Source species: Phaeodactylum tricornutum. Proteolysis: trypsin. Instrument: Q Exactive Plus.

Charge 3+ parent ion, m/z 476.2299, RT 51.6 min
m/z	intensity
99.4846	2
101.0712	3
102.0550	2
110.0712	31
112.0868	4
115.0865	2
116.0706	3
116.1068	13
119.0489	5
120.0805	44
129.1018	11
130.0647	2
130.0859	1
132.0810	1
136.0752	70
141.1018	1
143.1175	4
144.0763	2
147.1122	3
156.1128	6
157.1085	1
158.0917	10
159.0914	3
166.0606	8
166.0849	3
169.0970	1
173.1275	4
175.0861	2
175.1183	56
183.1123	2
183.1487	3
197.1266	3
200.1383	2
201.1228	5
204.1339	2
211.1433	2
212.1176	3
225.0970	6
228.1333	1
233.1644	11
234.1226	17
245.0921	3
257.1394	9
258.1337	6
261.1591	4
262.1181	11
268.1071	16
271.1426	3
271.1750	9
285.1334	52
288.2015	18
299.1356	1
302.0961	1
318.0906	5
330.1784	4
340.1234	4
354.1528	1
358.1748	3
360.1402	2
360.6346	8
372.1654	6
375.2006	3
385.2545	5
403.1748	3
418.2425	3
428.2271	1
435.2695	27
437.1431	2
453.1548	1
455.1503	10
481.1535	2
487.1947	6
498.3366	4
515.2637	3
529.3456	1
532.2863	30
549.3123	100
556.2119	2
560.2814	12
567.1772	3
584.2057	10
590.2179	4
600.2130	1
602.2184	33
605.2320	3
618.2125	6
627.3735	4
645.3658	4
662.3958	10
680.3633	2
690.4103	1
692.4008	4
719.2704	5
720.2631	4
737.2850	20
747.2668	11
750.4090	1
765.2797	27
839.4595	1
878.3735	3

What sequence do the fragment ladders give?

The neutral mass is 1425.668 Da for the 3+ precursor at m/z 476.2299.

y series, read from the C-terminus, beginning at water plus a proton (19.018):
y1 175.1183: +156.1005 = R
y2 288.2015: +113.0832 = L/I
y3 435.2695: +147.0680 = F
y4 549.3123: +114.0428 = N
y5 662.3958: +113.0835 = L/I
Last y ion to MH+: 764.28 = an open gap

b ions, from the N-terminus, starting at a proton (1.007):
b2 285.1334: +284.1261 = a gap (could be F + H, in either order)
b3 372.1654: +87.0320 = S
b4 487.1947: +115.0293 = D
b5 602.2184: +115.0237 = D
b6 765.2797: +163.0613 = Y

Putting the steps together: [284.1261]SDDYLNFLR. This is not a full sequence. L = Leu or Ile.

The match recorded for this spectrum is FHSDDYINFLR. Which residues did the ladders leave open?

- FH: calculated 284.127, observed 284.1261
Its calculated mass is 1425.668 Da, and the precursor gives 1425.668.

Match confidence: near certain, 99%
Peak annotations:
110.0712	immonium H
112.0868	immonium R-17
120.0805	immonium F
136.0752	immonium Y
157.1085	y1-18
158.0917	y1-17
175.1183	y1
200.1383	int IN-28
225.0970	int HS
228.1333	int IN
233.1644	int FL-28
234.1226	int NF-28
257.1394	a2
261.1591	int FL
262.1181	int NF
271.1750	y2-17
285.1334	b2
288.2015	y2
318.0906	int SDD
340.1234	int HSD
354.1528	b3-18
372.1654	b3
375.2006	int INF
418.2425	y3-17
435.2695	y3
455.1503	int HSDD
481.1535	int SDDY
487.1947	b4
532.2863	y4-17
549.3123	y4
584.2057	b5-18
602.2184	b5
645.3658	y5-17
662.3958	y5
737.2850	a6
747.2668	b6-18
765.2797	b6